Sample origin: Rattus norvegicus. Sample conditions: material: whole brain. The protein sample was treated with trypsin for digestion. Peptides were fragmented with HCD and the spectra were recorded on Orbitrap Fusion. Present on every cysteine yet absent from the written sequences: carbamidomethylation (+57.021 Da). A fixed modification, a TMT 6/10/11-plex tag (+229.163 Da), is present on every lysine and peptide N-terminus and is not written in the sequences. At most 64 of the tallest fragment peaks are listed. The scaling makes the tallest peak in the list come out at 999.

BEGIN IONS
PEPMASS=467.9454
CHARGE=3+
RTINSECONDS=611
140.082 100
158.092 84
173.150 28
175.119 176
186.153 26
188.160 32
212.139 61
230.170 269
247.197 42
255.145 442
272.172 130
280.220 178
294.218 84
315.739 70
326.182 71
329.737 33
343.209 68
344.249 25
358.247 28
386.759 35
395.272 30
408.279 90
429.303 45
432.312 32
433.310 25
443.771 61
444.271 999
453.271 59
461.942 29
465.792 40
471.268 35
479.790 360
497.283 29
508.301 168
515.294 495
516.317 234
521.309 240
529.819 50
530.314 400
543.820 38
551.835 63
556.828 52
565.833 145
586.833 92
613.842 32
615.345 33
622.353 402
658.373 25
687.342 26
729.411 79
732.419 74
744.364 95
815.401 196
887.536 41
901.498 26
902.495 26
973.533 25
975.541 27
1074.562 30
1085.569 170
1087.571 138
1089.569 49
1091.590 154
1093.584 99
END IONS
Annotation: 175.119 y1; 272.172 y2; 343.209 y3; 515.294 y5; 687.342 y7; 744.364 y8; 815.401 y9; 294.218 b1++; 329.737 b2++; 358.247 b3++; 386.759 b4++; 887.536 b5; 444.271 b5++; 479.790 b6++; 530.314 b7++; 565.833 b8++; 158.092 y1-NH3; 255.145 y2-NH3; 326.182 y3-NH3; 497.283 y5-H2O; 521.309 b7-H2O++; 556.828 b8-H2O++; 461.942 precursor-H2O+++; 230.170 cleaved tag
Peptide candidates:
1) KAGGDATAPR (0.99)
Elemental formula: C54[13C]8H106N16[15N]2O18
Calculated mass: 1400.8142 Da
Precursor mass error: +0.2 ppm
Share of listed intensity explained: 60%
Bond coverage: 9 of 9
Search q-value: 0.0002
Measured neutral mass: 1400.814 Da